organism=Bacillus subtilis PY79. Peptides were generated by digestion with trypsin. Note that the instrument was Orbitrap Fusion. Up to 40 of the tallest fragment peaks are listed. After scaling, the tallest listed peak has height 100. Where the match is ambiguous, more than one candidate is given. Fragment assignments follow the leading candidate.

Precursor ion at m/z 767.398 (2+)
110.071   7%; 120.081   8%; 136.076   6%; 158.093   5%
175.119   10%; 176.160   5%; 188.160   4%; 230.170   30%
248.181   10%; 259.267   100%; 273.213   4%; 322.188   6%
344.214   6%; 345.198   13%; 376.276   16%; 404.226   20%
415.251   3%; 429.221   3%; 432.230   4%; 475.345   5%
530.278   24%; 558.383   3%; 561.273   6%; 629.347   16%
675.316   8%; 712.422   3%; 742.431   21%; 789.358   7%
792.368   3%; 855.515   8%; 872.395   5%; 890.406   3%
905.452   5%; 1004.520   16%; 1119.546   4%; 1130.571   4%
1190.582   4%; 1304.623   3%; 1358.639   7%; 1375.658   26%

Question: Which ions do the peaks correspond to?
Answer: 158.093 = y1-NH3; 175.119 = y1; 230.170 = tag ion; 344.214 = b1; 404.226 = y4; 415.251 = b2; 530.278 = b3; 629.347 = b4; 742.431 = b5; 792.368 = y7; 855.515 = b6; 905.452 = y8; 1004.520 = y9; 1119.546 = y10; 1130.571 = b8; 1190.582 = y11

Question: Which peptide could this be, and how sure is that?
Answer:
1. (tmt)-NADVLIC(cam)DTAGR | 0.99

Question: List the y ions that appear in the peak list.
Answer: y1, y4, y7, y8, y9, y10 and y11.

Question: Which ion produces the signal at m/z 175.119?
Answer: At m/z 175.119 the ion is y1, which denotes the last residue (R), charge 1+.

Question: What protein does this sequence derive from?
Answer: Signal recognition particle receptor FtsY (ftsY, P51835), residues 202 to 213.

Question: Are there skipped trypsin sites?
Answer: Count: 0.